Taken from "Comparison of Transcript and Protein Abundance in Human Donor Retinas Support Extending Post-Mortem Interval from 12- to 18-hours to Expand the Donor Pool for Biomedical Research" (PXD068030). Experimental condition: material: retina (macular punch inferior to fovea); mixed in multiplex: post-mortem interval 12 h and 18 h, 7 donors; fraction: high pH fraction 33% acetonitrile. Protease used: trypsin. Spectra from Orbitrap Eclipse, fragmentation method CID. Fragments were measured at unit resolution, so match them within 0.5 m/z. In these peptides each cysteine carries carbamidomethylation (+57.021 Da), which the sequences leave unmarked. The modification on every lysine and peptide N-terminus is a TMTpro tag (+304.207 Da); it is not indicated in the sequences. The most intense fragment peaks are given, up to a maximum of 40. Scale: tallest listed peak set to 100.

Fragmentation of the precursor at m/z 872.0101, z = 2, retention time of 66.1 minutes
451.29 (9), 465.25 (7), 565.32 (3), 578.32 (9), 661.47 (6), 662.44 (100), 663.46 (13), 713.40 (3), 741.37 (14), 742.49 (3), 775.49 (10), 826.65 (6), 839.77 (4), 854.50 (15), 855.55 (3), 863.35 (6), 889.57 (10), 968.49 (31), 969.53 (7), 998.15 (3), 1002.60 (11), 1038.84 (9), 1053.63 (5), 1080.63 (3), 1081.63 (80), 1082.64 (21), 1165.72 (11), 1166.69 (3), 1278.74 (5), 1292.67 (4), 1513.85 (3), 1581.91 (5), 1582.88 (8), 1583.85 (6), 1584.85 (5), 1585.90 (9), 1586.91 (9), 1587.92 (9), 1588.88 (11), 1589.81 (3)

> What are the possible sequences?
CIYLNIPNK
Assignment confidence: 0.99

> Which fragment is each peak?
- 451.29: y1
- 565.32: y2
- 662.44: y3
- 775.49: y4
- 889.57: y5
- 1002.60: y6
- 1165.72: y7
- 1278.74: y8
- 465.25: b1
- 578.32: b2
- 741.37: b3
- 854.50: b4
- 968.49: b5
- 1081.63: b6
- 1292.67: b8
- 713.40: a3
- 1053.63: a6
- 663.46: y3 13C
- 742.49: b3 13C
- 855.55: b4 13C
- 969.53: b5 13C
- 1082.64: b6 13C
- 1166.69: y7 13C

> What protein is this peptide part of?
N(G),N(G)-dimethylarginine dimethylaminohydrolase 1 (DDAH1, O94760), residues 222 to 230.

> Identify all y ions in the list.
y1, y2, y3, y4, y5, y6, y7 and y8.

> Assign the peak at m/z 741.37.
The ion observed at m/z 741.37 is b3. It represents the first 3 residues (CIY), charge 1+.